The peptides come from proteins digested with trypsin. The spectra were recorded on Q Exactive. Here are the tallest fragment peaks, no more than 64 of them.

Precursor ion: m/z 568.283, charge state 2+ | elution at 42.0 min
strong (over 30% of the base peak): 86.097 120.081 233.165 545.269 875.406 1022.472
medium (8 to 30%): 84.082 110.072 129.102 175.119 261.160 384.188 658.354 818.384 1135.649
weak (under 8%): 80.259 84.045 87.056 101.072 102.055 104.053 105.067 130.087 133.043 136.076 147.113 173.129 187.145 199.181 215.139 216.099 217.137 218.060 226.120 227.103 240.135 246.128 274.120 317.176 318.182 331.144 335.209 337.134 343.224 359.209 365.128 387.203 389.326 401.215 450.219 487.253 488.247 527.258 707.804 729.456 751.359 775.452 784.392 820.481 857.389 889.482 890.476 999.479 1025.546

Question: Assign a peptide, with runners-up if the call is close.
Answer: IFGC(+57.02)IGSPER
Est. probability: 99%
Alternatives: n/a

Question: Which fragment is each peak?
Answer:
875.406: y8
86.097: imm L/I
545.269: y5
120.081: imm F
1022.472: y9
233.165: a2
658.354: y6
818.384: y7
384.188: y3-17
175.119: y1
261.160: b2
401.215: y3
365.128: int FGC(+57.02)
133.043: imm C(cam)
218.060: int GC(+57.02)
488.247: y4
274.120: int C(+57.02)I
527.258: y5-18
84.045: imm E-18
318.182: b3
246.128: int C(+57.02)I-28
227.103: int PE
102.055: imm E
857.389: y8-18
331.144: int GC(+57.02)I

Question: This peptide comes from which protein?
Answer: Phosphoribosylformylglycinamidine synthase (TPHV1_270015, A0A0B7GUA7, Treponema phagedenis), residues 1184 to 1193; the same sequence is also encoded elsewhere (other genes: 1).